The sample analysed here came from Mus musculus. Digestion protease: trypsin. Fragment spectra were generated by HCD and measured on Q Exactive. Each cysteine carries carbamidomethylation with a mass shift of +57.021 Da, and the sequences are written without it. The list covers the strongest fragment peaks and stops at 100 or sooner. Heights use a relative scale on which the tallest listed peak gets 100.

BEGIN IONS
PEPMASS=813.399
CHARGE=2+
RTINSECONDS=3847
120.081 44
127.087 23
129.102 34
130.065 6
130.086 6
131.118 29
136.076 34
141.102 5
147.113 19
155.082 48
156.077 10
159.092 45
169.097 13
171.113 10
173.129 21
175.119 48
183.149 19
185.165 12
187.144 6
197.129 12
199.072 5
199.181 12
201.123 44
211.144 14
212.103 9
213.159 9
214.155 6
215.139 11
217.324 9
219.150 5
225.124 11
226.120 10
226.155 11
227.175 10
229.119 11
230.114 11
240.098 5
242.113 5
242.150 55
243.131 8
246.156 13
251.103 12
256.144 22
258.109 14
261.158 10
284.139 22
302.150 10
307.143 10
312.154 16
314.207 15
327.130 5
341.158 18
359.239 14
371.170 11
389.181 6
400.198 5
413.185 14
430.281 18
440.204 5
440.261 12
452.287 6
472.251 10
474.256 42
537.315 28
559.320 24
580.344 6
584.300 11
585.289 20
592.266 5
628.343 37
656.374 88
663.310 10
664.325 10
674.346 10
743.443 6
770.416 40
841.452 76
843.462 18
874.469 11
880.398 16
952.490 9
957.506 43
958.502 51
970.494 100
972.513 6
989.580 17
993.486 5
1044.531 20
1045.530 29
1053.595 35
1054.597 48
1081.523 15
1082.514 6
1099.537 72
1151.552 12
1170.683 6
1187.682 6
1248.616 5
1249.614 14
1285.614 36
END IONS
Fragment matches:
y1 +R 175.119
y2 +A 246.156
y3 +L 359.239
y4 +A 430.281
y5 +E 559.320
y6 +P 656.374
y7 +N 770.416
y8 +A 841.452
y9 +E 970.494
y10 +E 1099.537
y11 +W 1285.614
y9-H2O 952.490
y10-H2O 1081.523
y10-NH3 1082.514
b2-H2O 169.097
b3-H2O 226.120
internal-SGP 242.113
internal-GPW 341.158
W immonium 159.092
First choice: VSGPWEEANPEALAR
Confidence in the match: near certain, 99%
Mods: none; Bonds covered: 11 of 14; Taxon: Mus musculus; Order not fixed by the main ion series: V1-P4